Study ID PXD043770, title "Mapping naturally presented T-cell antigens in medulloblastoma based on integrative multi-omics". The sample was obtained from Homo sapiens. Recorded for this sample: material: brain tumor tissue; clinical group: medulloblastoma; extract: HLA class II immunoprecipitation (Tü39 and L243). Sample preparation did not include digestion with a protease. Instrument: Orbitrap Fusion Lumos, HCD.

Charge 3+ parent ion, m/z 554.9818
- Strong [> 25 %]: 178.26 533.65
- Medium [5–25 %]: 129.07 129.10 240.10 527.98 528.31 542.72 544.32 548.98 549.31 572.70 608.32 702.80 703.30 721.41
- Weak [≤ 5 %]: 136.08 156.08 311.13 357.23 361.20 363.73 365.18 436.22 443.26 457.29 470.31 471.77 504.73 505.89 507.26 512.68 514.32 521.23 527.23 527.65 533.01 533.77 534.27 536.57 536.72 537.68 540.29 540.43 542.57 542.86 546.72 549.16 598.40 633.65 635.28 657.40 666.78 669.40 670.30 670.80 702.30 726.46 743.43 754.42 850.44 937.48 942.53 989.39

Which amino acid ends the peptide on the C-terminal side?
R (arginine).

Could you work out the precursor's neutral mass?
The m/z less the proton mass (1.00728), all multiplied by 3, is 1661.924 Da.

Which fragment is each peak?
357.23: b3 | 361.20: y6 2+ | 363.73: b6 2+ | 457.29: y4-CH4SO | 470.31: b4 | 471.77: b8 2+ | 528.31: b9 2+ | 533.65: p-CH4SO 3+ | 548.98: p-H2O 3+ | 549.31: p-NH3 3+ | 598.40: b5 | 608.32: y5 | 657.40: y6-CH4SO | 721.41: y6 | 726.46: b6 | 850.44: y7 | 937.48: y8 | 942.53: b8

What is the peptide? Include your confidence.
ISRIKQSELSAKM[+15.9949]R [very strong, 99%]

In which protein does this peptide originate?
Apolipoprotein C-I (APOC1, P02654), residues 52 to 65.

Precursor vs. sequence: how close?
Calculated m/z: 554.9822; error: -0.7 ppm.

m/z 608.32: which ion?
The signal at m/z 608.32 is annotated y5: the last 5 residues (SAKMR), charge 1+.